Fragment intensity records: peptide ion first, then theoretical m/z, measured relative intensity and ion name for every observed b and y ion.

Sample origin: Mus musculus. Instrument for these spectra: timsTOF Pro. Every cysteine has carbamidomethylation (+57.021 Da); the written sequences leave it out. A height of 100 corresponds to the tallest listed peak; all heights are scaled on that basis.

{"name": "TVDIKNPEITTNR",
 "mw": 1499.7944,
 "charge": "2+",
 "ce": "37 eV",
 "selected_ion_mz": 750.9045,
 "mz": [316.150, 429.234, 491.257, 557.329, 604.341, 671.372, 733.384, 830.437, 897.468, 944.480, 1010.552, 1072.575],
 "abundance": [83, 98, 67, 26, 61, 100, 91, 67, 36, 76, 65, 73],
 "annotation": ["b_3", "b_4", "y_4", "b_5", "y_5", "b_6", "y_6", "y_7", "b_8", "y_8", "b_9", "y_9"]}

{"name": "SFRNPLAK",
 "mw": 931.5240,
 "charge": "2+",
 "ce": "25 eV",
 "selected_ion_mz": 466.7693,
 "mz": [391.209, 428.287, 505.252, 602.305, 698.431, 715.389, 786.426],
 "abundance": [64, 64, 95, 57, 49, 100, 70],
 "annotation": ["b_3", "y_4", "b_4", "b_5", "y_6", "b_6", "b_7"]}

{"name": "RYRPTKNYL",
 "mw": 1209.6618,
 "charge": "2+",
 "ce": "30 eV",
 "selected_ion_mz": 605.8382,
 "mz": [295.165, 409.208, 476.273, 537.303, 573.326, 674.373, 735.404, 802.468, 891.505, 916.511],
 "abundance": [94, 93, 65, 100, 75, 84, 84, 36, 47, 69],
 "annotation": ["y_2", "y_3", "b_3", "y_4", "b_4", "b_5", "y_6", "b_6", "y_7", "b_7"]}